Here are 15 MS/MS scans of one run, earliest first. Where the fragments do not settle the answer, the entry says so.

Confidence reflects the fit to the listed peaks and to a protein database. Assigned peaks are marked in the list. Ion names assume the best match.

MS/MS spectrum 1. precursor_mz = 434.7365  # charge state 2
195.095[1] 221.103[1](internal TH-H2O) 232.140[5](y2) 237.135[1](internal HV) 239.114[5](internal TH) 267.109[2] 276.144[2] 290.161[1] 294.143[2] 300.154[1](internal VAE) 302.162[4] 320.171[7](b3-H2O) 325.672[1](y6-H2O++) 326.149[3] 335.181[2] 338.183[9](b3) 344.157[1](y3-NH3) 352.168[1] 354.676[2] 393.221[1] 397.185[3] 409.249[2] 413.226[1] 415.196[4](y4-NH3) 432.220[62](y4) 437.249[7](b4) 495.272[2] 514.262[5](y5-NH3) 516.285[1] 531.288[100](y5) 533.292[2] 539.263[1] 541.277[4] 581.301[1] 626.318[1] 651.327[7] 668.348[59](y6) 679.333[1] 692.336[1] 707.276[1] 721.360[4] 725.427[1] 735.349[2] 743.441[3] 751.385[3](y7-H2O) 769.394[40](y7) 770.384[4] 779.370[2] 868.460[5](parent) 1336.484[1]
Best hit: VTHVAEGR
ID confidence: 99%
Alternative assignments: none in contention
Share of listed intensity explained: 82%
Precursor neutral mass: 867.458 Da
Cleavage: one end was not made by the enzyme
Order not fixed by the main ion series: A5-E6, G7-R8

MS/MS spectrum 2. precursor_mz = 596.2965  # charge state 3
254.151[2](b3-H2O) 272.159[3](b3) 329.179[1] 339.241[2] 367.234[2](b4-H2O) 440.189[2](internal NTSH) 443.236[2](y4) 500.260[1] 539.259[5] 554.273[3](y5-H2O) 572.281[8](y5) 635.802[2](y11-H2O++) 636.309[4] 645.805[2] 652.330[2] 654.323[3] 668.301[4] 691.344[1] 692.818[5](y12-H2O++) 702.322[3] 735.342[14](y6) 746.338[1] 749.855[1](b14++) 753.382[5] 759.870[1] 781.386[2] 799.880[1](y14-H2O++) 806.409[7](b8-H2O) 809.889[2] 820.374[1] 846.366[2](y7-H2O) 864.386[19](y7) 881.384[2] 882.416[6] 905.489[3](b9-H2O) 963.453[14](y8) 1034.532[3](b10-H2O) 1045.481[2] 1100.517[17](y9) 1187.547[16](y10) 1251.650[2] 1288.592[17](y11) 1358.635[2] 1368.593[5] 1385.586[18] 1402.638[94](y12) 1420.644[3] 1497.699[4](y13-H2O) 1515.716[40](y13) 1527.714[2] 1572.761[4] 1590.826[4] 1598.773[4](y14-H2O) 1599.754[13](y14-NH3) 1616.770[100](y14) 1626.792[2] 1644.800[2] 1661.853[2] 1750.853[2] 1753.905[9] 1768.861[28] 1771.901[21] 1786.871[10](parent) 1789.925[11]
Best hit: GITINTSHVEYET(-h2o)ANR
ID confidence: 75%
Alternative assignments: GITINTSHVEYE(-h2o)TANR (10%); other (15%)
The doubt is over which residue is modified.
Organism: Flavobacterium johnsoniae
Precursor neutral mass: 1785.868 Da

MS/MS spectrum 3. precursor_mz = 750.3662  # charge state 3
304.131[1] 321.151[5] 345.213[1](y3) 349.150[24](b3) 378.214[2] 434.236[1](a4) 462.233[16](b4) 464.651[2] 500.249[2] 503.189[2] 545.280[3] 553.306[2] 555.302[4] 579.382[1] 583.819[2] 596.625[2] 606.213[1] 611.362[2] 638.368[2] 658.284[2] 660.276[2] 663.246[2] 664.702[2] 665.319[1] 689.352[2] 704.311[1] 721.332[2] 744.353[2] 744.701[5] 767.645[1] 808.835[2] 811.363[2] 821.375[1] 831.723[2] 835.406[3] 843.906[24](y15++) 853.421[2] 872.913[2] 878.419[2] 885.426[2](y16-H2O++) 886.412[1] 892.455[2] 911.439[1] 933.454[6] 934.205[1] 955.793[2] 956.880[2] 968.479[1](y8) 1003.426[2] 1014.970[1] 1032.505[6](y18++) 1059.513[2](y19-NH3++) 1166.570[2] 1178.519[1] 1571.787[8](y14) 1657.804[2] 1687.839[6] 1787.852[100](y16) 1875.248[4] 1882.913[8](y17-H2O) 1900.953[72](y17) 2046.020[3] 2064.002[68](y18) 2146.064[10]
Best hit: NAYITN(deam)GNFSVVDENKHTPK
ID confidence: 85%
Alternative assignments: other (15%)
Share of listed intensity explained: 74%
Organism: Flavobacterium johnsoniae
Precursor neutral mass: 2248.077 Da
Order not fixed by the main ion series: N1-A2, G7-V12, D13-H17, T18-K20

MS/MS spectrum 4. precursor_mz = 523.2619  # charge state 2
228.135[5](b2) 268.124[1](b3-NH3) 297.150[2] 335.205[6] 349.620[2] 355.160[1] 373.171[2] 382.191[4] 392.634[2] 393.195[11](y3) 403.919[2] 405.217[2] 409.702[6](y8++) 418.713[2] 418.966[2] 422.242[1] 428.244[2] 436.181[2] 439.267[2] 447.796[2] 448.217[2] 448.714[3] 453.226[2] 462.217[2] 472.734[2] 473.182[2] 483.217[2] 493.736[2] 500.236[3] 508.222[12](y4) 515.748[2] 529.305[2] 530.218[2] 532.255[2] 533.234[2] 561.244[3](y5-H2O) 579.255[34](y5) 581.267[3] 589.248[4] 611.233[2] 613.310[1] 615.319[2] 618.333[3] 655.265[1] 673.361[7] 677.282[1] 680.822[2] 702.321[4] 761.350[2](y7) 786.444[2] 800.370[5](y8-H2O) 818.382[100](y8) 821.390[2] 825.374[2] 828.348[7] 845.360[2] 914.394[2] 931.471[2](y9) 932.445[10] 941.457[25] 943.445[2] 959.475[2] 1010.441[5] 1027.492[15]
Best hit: NLGS(-h2o)IADMSR
ID confidence: 85%
Alternative assignments: other (15%)
Share of listed intensity explained: 52%
Organism: Flavobacterium johnsoniae
Precursor neutral mass: 1044.509 Da
Order not fixed by the main ion series: S4-I5, M8-R10

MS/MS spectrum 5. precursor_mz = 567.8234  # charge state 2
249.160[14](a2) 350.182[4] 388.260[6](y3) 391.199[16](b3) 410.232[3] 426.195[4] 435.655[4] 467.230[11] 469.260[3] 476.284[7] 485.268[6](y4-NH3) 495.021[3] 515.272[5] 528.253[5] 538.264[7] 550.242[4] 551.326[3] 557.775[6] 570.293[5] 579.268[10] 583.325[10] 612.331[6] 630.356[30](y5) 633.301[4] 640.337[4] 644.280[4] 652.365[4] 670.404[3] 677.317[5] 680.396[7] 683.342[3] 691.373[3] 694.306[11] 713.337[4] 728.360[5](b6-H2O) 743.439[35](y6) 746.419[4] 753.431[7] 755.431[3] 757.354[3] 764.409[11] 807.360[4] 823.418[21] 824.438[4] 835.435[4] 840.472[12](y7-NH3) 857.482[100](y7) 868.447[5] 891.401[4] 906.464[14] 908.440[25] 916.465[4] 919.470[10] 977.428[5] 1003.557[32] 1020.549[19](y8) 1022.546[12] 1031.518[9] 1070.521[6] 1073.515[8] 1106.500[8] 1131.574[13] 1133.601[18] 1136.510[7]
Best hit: LYNLQNLQK at M+1
ID confidence: 99%
Alternative assignments: none in contention
Share of listed intensity explained: 38%
Precursor neutral mass: 1133.632 Da (M+1 peak)
Order not fixed by the main ion series: Q5-N6, L7-K9

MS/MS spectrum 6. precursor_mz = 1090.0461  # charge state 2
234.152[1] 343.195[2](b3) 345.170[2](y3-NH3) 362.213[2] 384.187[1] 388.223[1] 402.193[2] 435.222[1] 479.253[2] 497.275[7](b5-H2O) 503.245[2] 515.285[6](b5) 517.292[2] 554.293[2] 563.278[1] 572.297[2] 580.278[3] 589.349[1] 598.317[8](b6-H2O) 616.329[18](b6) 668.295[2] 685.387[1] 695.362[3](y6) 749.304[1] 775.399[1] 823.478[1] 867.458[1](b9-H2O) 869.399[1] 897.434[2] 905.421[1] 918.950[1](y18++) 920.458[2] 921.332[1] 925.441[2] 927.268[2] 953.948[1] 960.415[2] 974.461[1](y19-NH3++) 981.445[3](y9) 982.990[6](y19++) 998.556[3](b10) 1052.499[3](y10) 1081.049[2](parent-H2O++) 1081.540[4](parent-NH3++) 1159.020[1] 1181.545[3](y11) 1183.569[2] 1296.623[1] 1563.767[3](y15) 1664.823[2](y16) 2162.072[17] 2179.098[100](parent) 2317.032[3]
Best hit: TIQTATPATLEAGNDYVAQSK
ID confidence: 90%
Alternative assignments: none in contention
Share of listed intensity explained: 72%
Precursor neutral mass: 2178.078 Da
Cleavage: one end was not made by the enzyme
Order not fixed by the main ion series: T1-I2, T4-A5, P7-L10, G13-D15, Y16-K21

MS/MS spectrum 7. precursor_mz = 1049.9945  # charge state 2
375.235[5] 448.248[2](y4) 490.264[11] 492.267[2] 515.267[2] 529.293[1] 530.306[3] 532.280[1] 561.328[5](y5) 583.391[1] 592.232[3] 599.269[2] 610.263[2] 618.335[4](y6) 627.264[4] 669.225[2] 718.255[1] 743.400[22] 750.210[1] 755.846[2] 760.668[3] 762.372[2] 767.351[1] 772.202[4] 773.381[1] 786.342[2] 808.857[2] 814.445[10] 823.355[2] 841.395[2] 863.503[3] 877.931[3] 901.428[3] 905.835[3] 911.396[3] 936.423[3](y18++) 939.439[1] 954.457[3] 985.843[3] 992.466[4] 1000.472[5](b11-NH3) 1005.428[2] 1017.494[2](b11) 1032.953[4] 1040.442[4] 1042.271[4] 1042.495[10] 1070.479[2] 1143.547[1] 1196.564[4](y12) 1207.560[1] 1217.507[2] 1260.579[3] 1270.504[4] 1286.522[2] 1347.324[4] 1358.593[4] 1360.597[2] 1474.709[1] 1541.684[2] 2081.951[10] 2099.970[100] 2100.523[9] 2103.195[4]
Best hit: AGVNFANQTGGSDFN(deam)GISVDK
ID confidence: 40%
Alternative assignments: other (60%)
Precursor neutral mass: 2097.974 Da

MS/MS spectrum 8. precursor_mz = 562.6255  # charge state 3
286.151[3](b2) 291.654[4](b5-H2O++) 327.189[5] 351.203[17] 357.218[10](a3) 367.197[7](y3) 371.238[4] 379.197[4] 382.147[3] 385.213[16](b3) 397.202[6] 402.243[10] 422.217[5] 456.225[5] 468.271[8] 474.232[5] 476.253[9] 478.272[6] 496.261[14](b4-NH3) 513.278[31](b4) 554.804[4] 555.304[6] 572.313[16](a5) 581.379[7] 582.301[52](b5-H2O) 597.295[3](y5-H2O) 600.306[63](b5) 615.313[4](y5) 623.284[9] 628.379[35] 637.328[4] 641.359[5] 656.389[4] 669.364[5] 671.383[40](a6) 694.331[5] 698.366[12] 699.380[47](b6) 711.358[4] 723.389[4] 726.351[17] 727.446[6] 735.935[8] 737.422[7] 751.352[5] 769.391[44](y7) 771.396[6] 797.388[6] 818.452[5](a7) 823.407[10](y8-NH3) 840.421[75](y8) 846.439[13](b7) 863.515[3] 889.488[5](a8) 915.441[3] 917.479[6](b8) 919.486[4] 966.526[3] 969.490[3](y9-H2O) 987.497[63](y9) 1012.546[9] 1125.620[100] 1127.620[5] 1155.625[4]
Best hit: REVQSVFAAT(-h2o)TFGYK
ID confidence: 75%
Alternative assignments: REVQSVFAATT(-h2o)FGYK (10%); other (15%)
The doubt is over which residue is modified.
Organism: Flavobacterium johnsoniae
Precursor neutral mass: 1684.855 Da

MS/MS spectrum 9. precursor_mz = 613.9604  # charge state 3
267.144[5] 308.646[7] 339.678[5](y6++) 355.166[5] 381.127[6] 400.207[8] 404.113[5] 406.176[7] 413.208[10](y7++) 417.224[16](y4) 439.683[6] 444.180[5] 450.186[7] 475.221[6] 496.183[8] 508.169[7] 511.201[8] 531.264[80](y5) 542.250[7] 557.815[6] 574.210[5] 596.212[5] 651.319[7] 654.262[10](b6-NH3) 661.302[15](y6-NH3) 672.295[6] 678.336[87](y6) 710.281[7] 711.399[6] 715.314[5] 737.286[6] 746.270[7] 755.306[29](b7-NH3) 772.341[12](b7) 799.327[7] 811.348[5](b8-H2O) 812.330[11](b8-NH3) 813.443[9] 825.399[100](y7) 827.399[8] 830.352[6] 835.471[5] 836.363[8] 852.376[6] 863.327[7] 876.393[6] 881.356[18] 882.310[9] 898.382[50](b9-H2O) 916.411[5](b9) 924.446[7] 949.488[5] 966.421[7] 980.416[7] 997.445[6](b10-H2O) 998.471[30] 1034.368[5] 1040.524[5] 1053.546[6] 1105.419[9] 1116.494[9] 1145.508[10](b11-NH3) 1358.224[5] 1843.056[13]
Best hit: QAWNNGTGSVFFNGANR
ID confidence: 90%
Alternative assignments: none in contention
Share of listed intensity explained: 56%
Organism: Flavobacterium johnsoniae
Precursor neutral mass: 1838.859 Da
Cleavage: one end was not made by the enzyme
Order not fixed by the main ion series: Q1-T7, G8-S9, G14-R17

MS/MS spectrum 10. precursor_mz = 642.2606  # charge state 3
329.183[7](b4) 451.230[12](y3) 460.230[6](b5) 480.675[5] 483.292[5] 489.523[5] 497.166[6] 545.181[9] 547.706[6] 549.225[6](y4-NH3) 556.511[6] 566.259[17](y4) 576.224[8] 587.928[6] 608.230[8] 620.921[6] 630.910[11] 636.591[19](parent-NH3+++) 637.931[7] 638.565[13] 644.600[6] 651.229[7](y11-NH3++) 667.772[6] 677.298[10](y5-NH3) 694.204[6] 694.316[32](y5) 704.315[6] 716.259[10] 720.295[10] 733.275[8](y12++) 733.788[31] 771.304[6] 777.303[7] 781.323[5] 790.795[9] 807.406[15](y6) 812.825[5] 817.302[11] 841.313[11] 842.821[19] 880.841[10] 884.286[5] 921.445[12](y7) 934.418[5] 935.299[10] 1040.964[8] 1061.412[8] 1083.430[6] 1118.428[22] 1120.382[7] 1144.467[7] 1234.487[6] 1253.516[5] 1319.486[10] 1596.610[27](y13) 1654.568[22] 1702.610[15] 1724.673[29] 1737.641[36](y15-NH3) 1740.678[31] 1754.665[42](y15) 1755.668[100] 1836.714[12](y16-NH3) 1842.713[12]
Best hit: AVASMFGESANLQDFER plus an iron(III) ion in place of three protons (+52.911 Da), site not determined
ID confidence: 90%
Alternative assignments: none in contention
Organism: Flavobacterium johnsoniae
Precursor neutral mass: 1923.760 Da

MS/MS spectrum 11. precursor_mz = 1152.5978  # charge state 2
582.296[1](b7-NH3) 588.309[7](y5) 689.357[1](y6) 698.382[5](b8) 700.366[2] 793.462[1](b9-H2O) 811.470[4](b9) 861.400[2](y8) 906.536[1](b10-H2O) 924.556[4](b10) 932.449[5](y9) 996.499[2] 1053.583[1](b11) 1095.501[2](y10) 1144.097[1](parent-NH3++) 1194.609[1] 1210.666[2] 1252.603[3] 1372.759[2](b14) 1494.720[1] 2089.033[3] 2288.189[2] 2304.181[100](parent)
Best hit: TLVNGGGVILEGVYADGTPNTTR
ID confidence: 90%
Alternative assignments: none in contention
Share of listed intensity explained: 90%
Organism: Flavobacterium johnsoniae
Precursor neutral mass: 2303.181 Da
Cleavage: one end was not made by the enzyme
Order not fixed by the main ion series: T1-V8, G12-V13, D16-G17, P19-R23

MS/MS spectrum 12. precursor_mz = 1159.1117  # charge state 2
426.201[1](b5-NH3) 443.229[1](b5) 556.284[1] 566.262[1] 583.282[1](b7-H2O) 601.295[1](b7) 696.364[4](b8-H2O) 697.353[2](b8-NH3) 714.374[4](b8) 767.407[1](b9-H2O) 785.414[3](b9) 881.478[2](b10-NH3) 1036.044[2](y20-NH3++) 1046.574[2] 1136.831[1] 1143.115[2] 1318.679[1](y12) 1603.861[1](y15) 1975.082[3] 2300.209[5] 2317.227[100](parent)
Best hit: GTANVGTIALTSNSNELSEIVVK
ID confidence: 60%
Alternative assignments: other (40%)
Precursor neutral mass: 2316.209 Da

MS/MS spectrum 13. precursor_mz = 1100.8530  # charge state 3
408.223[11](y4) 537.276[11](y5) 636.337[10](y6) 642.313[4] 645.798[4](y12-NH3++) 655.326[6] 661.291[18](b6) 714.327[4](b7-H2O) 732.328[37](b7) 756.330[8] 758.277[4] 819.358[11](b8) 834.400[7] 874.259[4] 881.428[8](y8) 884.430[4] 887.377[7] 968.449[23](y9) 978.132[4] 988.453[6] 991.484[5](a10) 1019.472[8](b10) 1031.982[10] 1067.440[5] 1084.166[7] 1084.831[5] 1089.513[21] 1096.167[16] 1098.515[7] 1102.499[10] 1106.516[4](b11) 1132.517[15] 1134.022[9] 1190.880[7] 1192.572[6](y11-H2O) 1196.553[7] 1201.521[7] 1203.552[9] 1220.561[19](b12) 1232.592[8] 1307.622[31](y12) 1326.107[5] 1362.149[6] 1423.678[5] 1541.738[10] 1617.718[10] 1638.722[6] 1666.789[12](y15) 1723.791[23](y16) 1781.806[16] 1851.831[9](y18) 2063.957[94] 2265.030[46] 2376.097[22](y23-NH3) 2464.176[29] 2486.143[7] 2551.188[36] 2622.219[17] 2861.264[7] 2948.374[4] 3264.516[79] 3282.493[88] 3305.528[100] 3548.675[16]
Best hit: GYNPQTASSLSNP(ox)NAGGPFDPLESNMVEFGGK at M+2
ID confidence: 90%
Alternative assignments: none in contention
Share of listed intensity explained: 26%
Organism: Flavobacterium johnsoniae
Precursor neutral mass: 3299.537 Da (M+2 peak)
Order not fixed by the main ion series: G1-T6, S9-L10, P13-N14, A15-G16, P18-D20, P21-E23, N25-M26, F29-K32

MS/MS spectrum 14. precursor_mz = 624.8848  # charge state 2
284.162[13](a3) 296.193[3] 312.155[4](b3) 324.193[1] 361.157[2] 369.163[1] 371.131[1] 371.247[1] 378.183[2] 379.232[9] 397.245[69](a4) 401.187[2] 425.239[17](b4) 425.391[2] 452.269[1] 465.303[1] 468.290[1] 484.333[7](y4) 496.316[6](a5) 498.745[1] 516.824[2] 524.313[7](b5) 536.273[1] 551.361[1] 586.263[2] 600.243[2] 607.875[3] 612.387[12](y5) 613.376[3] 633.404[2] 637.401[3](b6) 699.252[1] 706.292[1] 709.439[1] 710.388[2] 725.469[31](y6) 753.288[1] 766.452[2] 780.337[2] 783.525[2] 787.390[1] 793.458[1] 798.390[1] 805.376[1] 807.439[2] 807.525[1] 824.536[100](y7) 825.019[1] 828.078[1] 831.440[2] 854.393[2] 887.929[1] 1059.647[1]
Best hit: T(-h2o)DLIVIQPLVR
ID confidence: 50%
Alternative assignments: TD(-h2o)LIVIQPLVR (35%)
The doubt is over which residue is modified.
Organism: Flavobacterium johnsoniae
Precursor neutral mass: 1247.755 Da

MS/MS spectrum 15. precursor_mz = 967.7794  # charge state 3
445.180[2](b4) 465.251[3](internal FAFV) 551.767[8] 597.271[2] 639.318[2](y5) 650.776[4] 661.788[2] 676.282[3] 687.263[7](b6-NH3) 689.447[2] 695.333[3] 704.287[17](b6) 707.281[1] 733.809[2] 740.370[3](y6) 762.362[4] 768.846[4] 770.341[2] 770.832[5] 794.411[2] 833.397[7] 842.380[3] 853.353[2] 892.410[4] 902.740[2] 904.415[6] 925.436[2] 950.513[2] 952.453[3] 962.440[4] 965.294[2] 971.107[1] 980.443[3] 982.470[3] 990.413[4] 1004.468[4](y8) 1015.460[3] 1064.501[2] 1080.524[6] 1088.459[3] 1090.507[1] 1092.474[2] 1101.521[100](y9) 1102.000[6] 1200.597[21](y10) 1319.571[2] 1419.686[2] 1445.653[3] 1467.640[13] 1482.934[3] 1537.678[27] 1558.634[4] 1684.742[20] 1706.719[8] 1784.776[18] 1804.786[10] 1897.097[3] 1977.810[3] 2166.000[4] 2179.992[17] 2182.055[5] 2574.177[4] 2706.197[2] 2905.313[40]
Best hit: AQMNC(cam)VPGM(ox)VTEFAFVPTYTTAEYR at M+2
ID confidence: 60%
Alternative assignments: AQMNC(cam)VP(ox)GMVTEFAFVPTYTTAEYR at M+2 (30%)
The doubt is over which residue is modified.
Precursor neutral mass: 2900.316 Da (M+2 peak)

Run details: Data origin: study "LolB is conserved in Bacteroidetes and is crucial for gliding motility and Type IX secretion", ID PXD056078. The biological source of the sample is Flavobacterium johnsoniae. The enzyme used for digestion was trypsin. Instrument of acquisition: timsTOF Pro.